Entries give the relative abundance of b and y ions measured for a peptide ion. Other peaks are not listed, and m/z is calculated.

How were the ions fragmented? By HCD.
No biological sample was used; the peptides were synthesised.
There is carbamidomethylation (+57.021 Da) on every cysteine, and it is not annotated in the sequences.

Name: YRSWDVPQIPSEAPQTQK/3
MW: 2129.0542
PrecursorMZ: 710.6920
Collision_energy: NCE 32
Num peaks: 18
147.113 7 y1+
376.219 8 y3+
452.719 7 b7++
493.251 62 y9++
516.749 7 b8++
549.793 2 y10++
573.291 7 b9++
601.330 44 y5+
662.349 2 y12++
672.367 15 y6+
708.310 36 b5+
801.410 11 y7+
807.378 67 b6+
888.442 26 y8+
985.495 100 y9+
1032.490 62 b8+
1098.579 6 y10+
1145.574 28 b9+

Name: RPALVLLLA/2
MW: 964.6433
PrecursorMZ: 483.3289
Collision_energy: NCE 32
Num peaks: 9
203.139 22 y2+
269.179 2 b5++
325.721 7 b6++
382.263 4 b7++
438.282 2 b4+
537.351 20 b5+
650.435 63 b6+
763.519 100 b7+
876.603 3 b8+

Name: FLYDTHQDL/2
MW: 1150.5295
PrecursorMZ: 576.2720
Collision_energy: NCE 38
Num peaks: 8
132.102 47 y1+
261.160 78 b2+
375.187 31 y3+
512.246 100 y4+
613.294 67 y5+
728.321 46 y6+
891.384 84 y7+
1004.468 19 y8+

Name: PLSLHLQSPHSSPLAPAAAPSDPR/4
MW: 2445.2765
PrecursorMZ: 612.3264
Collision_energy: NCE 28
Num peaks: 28
175.119 2 y1+
211.144 3 b2+
272.172 75 y2+
286.145 19 y5++
298.176 1 b3+
321.664 4 y6++
395.235 5 b7++
441.227 10 y9++
461.246 2 b13+++
474.231 3 y4+
498.940 2 b14+++
522.619 13 b15+++
548.319 3 b5+
554.970 15 b16+++
571.283 54 y5+
578.649 7 b17+++
599.322 2 b11++
602.328 3 b18+++
642.321 10 y6+
642.838 8 b12++
691.365 2 b13++
713.358 11 y7+
747.907 20 b14++
783.425 100 b15++
867.470 26 b17++
881.448 4 y9+
902.989 14 b18++
938.507 7 b19++

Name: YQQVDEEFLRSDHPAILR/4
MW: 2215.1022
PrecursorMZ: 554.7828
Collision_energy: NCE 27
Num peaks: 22
175.119 4 y1+
285.192 58 y5++
292.129 61 b2+
353.722 3 y6++
401.287 10 y3+
420.188 12 b3+
472.324 5 y4+
485.269 9 y12+++
528.283 14 y13+++
566.625 37 y14+++
569.377 24 y5+
599.648 72 y15+++
634.283 4 b5+
642.334 100 y16+++
662.878 3 y11++
685.020 4 y17+++
706.436 4 y6+
727.399 9 y12++
791.920 10 y13++
824.374 11 b13++
849.434 47 y14++
898.968 9 y15++

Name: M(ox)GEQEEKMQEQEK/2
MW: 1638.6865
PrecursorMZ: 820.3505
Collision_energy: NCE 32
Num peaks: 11
147.113 34 y1+
205.064 82 b2+
276.155 30 y2+
334.107 100 b3+
533.257 82 y4+
792.356 92 y6+
920.451 77 y7+
979.386 26 b8+
1049.493 84 y8+
1178.536 89 y9+
1306.594 39 y10+

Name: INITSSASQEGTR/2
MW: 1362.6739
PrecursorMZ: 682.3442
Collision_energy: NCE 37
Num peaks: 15
175.119 12 y1+
228.134 100 b2+
333.188 19 y3+
339.164 1 y6++
341.218 7 b3+
442.266 3 b4+
462.231 5 y4+
590.289 4 y5+
677.321 22 y6+
748.358 19 y7+
835.390 34 y8+
922.422 68 y9+
1023.470 92 y10+
1136.554 29 y11+
1250.597 7 y12+

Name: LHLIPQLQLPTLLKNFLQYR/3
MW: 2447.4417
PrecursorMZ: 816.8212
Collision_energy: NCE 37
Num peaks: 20
175.119 21 y1+
251.150 92 b2+
338.182 6 y2+
364.234 100 b3+
477.318 13 b4+
579.325 6 y4+
696.904 8 y11++
702.430 6 b6+
726.393 8 y5+
815.514 5 b7+
840.436 20 y6+
968.531 26 y7+
986.573 16 y16++
1081.615 13 y8+
1194.699 9 y9+
1295.747 5 y10+
1392.800 97 y11+
1505.884 14 y12+
1633.942 13 y13+
1747.026 7 y14+

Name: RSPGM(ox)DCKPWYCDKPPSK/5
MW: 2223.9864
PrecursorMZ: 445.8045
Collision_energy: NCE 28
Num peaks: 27
147.113 11 y1+
171.100 3 b3++
199.611 4 b4++
214.629 11 y4++
234.145 5 y2+
244.140 47 b2+
273.129 7 b5++
278.676 2 y5++
331.198 13 y3+
398.215 100 b4+
416.205 12 y7++
426.538 3 y10+++
428.250 36 y4+
497.737 12 y8++
522.579 15 y12+++
545.250 3 b5+
556.345 6 y5+
560.922 29 y13+++
590.776 3 y9++
609.934 8 y14+++
639.303 31 y10++
671.372 10 y6+
703.350 9 y11++
783.366 3 y12++
831.403 12 y7+
840.879 3 y13++
994.466 4 y8+

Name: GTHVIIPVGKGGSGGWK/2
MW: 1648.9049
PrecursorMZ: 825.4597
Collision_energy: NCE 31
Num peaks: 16
147.113 2 y1+
296.135 34 b3+
390.214 1 y3+
395.204 45 b4+
508.288 47 b5+
591.289 1 y6+
621.372 31 b6+
648.310 7 y7+
677.896 1 y14++
746.425 9 y15++
833.426 6 y9+
932.495 1 y10+
1029.548 100 y11+
1142.632 34 y12+
1255.716 30 y13+
1354.784 9 y14+